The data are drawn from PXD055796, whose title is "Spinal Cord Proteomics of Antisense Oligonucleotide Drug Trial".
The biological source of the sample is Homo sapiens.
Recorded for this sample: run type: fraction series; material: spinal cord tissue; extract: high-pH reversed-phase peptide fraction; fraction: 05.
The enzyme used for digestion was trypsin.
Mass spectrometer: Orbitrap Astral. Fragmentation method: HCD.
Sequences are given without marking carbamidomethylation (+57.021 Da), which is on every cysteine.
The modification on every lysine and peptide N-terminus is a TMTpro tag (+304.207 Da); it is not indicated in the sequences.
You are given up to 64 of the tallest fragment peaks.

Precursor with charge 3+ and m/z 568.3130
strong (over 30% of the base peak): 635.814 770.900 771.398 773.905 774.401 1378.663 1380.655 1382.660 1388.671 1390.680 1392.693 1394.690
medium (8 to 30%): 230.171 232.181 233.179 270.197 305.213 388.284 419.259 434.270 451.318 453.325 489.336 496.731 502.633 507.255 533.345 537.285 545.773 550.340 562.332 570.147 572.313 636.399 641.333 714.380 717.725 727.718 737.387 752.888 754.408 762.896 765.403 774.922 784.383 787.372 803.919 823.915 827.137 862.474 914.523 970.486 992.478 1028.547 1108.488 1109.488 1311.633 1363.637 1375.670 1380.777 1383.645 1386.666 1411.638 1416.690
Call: no peptide assigned
Neutral mass: 1701.917 Da